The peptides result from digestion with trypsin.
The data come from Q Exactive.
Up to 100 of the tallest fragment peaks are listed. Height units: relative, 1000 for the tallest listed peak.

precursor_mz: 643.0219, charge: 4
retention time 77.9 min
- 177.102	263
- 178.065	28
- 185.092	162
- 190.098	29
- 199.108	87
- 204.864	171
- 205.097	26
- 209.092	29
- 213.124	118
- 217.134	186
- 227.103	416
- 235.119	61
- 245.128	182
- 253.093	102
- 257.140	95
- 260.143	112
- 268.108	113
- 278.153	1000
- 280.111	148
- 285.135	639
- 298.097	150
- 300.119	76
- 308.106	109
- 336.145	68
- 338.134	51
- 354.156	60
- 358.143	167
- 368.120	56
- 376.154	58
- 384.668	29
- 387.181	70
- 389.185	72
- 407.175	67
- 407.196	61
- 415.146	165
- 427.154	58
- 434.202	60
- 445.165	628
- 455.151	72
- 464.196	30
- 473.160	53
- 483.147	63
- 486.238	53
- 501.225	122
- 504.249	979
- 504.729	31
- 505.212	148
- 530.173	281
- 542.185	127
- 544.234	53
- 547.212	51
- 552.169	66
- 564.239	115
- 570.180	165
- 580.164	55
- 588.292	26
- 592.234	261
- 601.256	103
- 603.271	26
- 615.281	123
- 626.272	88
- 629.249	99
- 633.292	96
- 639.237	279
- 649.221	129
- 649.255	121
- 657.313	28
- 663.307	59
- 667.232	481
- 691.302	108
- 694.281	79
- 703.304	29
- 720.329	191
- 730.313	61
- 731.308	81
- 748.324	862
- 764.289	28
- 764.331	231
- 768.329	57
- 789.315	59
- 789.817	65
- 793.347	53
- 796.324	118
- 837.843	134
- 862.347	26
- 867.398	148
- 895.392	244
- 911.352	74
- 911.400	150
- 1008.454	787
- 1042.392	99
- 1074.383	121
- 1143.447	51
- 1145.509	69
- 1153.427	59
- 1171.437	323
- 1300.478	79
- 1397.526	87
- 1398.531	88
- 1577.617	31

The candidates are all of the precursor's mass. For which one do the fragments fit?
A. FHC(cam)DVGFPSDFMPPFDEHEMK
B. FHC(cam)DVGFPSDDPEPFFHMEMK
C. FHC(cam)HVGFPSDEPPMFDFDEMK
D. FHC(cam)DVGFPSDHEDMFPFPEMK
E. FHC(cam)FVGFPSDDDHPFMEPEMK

It's E: FHC(cam)FVGFPSDDDHPFMEPEMK.

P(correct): 99%
Fragment ions:
| m/z | ion |
|---|---|
| 278.15 | y2 |
| 407.20 | y3 |
| 504.25 | y4 |
| 633.29 | y5 |
| 764.33 | y6 |
| 911.40 | y7 |
| 1008.45 | y8 |
| 504.73 | y8^2 |
| 1145.51 | y9 |
| 1577.62 | y13 |
| 789.32 | y13^2 |
| 837.84 | y14^2 |
| 285.14 | b2 |
| 445.17 | b3 |
| 592.23 | b4 |
| 691.30 | b5 |
| 748.32 | b6 |
| 895.39 | b7 |
| 260.14 | y2-H2O |
| 389.19 | y3-H2O |
| 486.24 | y4-H2O |
| 615.28 | y5-H2O |
| 427.15 | b3-H2O |
| 730.31 | b6-H2O |
| 257.14 | a2 |
| 564.24 | a4 |
| 663.31 | a5 |
| 720.33 | a6 |
| 867.40 | a7 |
| 177.10 | int. GF-CO |
| 185.09 | int. PS |
| 199.11 | int. EP-CO |
| 205.10 | int. GF |
| 209.09 | int. EP-H2O |
| 217.13 | int. FP-CO |
| 227.10 | int. EP |
| 235.12 | int. HP |
| 245.13 | int. FP |
| 253.09 | int. DH |
| 280.11 | int. C(cam)F-CO |
| 298.10 | int. HC(cam) |
| 300.12 | int. PSD |
| 308.11 | int. C(cam)F |
| 358.14 | int. MEP |
| 368.12 | int. DDH |
| 407.18 | int. C(cam)FV |
| 415.15 | int. PSDD |
| 464.20 | int. C(cam)FVG |
| 483.15 | int. DDDH |
| 505.21 | int. PFME |
| 530.17 | int. PSDDD |
| 544.23 | int. HC(cam)FV |
| 667.23 | int. PSDDDH |
| 731.31 | int. PFMEPE |
| 789.82 | y13^2 M+1 |